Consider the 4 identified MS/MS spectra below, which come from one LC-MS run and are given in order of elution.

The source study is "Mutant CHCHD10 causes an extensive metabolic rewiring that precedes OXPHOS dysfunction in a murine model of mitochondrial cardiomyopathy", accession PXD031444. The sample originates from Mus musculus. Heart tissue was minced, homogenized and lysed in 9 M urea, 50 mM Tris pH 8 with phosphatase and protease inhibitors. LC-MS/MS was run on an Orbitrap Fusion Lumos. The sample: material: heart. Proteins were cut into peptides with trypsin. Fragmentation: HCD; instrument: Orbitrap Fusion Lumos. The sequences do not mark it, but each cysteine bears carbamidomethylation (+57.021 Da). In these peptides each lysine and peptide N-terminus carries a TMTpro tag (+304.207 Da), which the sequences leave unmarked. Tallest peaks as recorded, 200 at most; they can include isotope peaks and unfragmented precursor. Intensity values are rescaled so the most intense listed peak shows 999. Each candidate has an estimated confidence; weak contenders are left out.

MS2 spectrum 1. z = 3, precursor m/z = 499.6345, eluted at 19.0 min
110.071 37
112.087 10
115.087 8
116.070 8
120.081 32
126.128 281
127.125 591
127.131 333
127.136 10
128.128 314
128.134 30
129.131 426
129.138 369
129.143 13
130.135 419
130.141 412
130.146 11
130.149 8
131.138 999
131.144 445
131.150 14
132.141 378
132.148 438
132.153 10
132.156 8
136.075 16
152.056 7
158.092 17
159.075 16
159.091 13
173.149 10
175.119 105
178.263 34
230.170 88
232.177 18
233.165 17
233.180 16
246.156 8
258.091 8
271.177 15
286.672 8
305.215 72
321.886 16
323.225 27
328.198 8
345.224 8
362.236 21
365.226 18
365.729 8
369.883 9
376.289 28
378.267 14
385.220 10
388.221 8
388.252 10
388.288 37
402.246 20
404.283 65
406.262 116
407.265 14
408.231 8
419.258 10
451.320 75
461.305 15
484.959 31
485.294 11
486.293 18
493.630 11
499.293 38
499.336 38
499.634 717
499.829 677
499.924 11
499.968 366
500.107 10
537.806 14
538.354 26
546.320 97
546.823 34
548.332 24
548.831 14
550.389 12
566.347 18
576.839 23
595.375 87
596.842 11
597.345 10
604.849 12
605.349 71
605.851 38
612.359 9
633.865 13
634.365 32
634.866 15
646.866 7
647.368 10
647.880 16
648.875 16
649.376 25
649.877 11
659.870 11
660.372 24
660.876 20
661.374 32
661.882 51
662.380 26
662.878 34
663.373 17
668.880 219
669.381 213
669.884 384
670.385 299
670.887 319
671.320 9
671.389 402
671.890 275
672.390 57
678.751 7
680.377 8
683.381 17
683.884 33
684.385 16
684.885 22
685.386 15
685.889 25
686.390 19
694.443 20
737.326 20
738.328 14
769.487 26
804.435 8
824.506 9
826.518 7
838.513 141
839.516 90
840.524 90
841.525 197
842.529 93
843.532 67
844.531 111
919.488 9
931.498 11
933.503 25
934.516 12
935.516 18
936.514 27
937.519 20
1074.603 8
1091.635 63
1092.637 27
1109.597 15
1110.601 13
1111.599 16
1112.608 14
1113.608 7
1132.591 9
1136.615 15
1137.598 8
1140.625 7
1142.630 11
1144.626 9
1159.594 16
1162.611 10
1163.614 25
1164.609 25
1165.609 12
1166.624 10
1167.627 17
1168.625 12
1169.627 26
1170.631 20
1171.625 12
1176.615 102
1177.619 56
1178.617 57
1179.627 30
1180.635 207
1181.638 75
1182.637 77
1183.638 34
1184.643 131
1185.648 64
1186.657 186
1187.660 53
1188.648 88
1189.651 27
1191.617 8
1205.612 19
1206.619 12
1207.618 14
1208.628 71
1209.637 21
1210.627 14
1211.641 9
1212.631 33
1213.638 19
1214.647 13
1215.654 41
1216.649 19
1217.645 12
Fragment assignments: 112.087 is imm R-NH3; 126.128 is reporter; 127.125 is reporter; 127.131 is reporter; 127.136 is reporter; 128.128 is reporter; 128.134 is reporter; 129.131 is reporter; 129.138 is reporter; 129.143 is reporter; 130.135 is reporter; 130.141 is reporter; 130.146 is reporter; 131.138 is reporter; 131.144 is reporter; 131.150 is reporter; 132.141 is reporter; 132.148 is reporter; 132.153 is reporter; 158.092 is y1-NH3+; 175.119 is y1+; 271.177 is y2-NH3+; 305.215 is tag ion; 328.198 is y3-NH3+; 345.224 is y3+; 378.267 is a1+; 385.220 is y4-NH3+; 402.246 is y4+; 406.262 is b1+; 407.265 is b1+ isotope; 493.630 is prec-H2O+++; 499.634 is prec+++; 499.968 is prec+++ isotope; 537.806 is y7-NH3++; 546.320 is y7++; 546.823 is y7++ isotope; 548.332 is b4++; 548.831 is b4++ isotope; 576.839 is b5++; 596.842 is b6-NH3++; 597.345 is b6-NH3++ isotope; 605.349 is b6++; 605.851 is b6++ isotope; 1074.603 is y7-NH3+; 1091.635 is y7+; 1092.637 is y7+ isotope
Assignment: TPCKGGIR, 90%

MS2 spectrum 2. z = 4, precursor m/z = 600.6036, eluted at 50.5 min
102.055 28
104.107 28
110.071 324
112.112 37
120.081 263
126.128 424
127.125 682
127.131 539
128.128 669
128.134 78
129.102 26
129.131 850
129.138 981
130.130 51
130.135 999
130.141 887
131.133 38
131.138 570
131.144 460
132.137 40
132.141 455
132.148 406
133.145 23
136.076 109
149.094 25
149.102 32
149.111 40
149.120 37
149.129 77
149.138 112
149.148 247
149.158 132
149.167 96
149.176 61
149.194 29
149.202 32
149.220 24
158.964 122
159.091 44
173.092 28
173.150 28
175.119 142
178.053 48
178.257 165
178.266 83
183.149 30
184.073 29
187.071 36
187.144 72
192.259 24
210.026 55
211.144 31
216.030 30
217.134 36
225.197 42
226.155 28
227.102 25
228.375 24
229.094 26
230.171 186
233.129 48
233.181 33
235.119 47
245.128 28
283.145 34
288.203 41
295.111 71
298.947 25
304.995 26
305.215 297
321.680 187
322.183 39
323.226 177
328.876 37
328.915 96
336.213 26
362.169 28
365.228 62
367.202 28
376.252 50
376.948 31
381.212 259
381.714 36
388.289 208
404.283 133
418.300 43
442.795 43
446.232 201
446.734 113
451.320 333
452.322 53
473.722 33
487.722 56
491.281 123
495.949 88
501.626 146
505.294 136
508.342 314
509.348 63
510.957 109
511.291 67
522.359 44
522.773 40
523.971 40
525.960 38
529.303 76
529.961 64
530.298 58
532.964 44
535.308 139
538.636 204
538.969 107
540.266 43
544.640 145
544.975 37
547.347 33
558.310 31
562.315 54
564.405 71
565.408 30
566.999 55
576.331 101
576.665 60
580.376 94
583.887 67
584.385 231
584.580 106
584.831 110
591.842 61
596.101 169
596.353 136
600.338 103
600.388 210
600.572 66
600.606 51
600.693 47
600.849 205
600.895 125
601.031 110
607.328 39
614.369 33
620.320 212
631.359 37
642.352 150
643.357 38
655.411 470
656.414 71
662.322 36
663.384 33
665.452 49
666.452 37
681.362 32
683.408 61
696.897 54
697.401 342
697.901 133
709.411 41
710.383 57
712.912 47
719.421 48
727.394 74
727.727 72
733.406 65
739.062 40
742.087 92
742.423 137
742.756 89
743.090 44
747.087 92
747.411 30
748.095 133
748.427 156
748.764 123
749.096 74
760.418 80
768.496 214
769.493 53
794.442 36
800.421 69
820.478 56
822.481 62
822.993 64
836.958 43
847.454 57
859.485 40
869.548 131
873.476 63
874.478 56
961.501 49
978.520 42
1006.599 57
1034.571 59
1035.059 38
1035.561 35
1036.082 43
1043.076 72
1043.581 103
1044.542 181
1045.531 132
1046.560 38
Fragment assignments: 102.055 is imm E; 110.071 is imm H; 120.081 is imm F; 126.128 is reporter; 127.125 is reporter; 127.131 is reporter; 128.128 is reporter; 128.134 is reporter; 129.131 is reporter; 129.138 is reporter; 130.130 is reporter; 130.135 is reporter; 130.141 is reporter; 131.133 is reporter; 131.138 is reporter; 131.144 is reporter; 132.137 is reporter; 132.141 is reporter; 132.148 is reporter; 133.145 is reporter; 305.215 is tag ion; 376.252 is b1+; 451.320 is y1+; 452.322 is y1+ isotope; 491.281 is b2+; 508.342 is y2+; 509.348 is y2+ isotope; 510.957 is b8+++; 511.291 is b8+++ isotope; 544.640 is b9+++; 544.975 is b9+++ isotope; 596.101 is prec-H2O++++; 596.353 is prec-NH3++++; 600.606 is prec++++; 620.320 is b3+; 631.359 is b11+++; 655.411 is y3+; 656.414 is y3+ isotope; 697.401 is b7++; 697.901 is b7++ isotope; 733.406 is b4+; 768.496 is y4+; 769.493 is y4+ isotope; 847.454 is b5+; 869.548 is y5+; 961.501 is b6+; 1006.599 is y6+
Assignment: ADELNNKHTIFGK, 99%

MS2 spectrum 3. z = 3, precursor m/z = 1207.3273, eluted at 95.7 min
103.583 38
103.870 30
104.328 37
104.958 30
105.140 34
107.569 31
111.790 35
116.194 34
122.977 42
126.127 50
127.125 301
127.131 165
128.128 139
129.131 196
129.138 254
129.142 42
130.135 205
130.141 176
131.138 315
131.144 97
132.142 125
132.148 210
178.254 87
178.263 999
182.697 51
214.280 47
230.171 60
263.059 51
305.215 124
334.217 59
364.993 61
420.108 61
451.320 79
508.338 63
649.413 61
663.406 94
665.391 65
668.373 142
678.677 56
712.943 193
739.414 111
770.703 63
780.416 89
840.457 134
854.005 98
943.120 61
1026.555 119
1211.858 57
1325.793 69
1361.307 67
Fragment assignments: 126.127 is reporter; 127.125 is reporter; 127.131 is reporter; 128.128 is reporter; 129.131 is reporter; 129.138 is reporter; 129.142 is reporter; 130.135 is reporter; 130.141 is reporter; 131.138 is reporter; 131.144 is reporter; 132.142 is reporter; 132.148 is reporter; 305.215 is tag ion; 451.320 is y1+; 508.338 is y2+; 663.406 is b6++; 665.391 is b3+; 668.373 is y3+; 712.943 is b7++; 739.414 is y4+; 780.416 is b4+; 840.457 is y5+; 854.005 is b10++; 1026.555 is y7+; 1325.793 is b6+
Assignment: FNVDLKVPNAMSVNDEVLSVTACGK, 90%

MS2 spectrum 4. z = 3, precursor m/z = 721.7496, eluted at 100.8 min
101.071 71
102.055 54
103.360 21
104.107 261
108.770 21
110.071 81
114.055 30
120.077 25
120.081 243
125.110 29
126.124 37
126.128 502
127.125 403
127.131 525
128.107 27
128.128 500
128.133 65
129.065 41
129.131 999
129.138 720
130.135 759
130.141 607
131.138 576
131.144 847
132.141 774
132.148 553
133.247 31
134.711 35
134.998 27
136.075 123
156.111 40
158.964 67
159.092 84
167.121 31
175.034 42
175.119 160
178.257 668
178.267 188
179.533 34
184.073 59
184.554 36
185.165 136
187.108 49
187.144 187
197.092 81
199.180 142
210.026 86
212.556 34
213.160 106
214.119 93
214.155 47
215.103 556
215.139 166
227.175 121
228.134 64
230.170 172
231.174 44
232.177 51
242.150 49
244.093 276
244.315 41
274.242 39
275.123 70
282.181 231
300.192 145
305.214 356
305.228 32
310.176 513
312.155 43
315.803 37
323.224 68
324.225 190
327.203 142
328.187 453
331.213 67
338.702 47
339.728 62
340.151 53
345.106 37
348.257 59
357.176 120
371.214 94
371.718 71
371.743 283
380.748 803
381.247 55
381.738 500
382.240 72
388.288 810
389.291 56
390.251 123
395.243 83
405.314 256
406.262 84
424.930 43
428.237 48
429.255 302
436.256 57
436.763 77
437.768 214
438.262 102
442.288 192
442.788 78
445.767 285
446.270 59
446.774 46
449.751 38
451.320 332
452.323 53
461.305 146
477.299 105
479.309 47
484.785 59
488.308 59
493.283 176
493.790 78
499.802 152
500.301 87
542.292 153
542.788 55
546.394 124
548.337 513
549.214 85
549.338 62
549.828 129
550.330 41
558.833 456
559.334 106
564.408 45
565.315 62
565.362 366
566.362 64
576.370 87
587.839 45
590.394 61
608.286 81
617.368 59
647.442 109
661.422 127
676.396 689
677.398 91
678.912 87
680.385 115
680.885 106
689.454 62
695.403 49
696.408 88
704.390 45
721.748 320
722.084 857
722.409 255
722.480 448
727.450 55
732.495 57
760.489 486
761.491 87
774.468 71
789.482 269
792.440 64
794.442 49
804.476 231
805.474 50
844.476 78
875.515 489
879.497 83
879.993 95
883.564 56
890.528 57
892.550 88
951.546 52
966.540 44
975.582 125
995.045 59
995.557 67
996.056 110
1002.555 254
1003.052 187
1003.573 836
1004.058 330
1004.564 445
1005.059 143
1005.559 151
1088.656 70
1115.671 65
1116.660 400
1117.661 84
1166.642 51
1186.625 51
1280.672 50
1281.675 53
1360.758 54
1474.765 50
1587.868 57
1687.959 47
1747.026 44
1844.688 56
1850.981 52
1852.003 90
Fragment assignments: 120.081 is imm F; 126.124 is reporter; 126.128 is reporter; 127.125 is reporter; 127.131 is reporter; 128.128 is reporter; 128.133 is reporter; 129.131 is reporter; 129.138 is reporter; 130.135 is reporter; 130.141 is reporter; 131.138 is reporter; 131.144 is reporter; 132.141 is reporter; 132.148 is reporter; 136.075 is imm Y; 175.119 is y1+; 305.214 is tag ion; 406.262 is b1+; 442.288 is y4++; 442.788 is y4++ isotope; 477.299 is b2+; 499.802 is y5++; 500.301 is y5++ isotope; 576.370 is b3+; 590.394 is y2-NH3+; 680.385 is y8++; 680.885 is y8++ isotope; 689.454 is b4+; 721.748 is prec+++; 794.442 is y10++; 804.476 is b5+; 805.474 is b5+ isotope; 879.497 is y12++; 879.993 is y12++ isotope; 883.564 is y4+; 951.546 is b6+; 1280.672 is b9+; 1281.675 is b9+ isotope; 1474.765 is y9+; 1587.868 is y10+
Assignment: TAVLDFVDDYLKR, 90%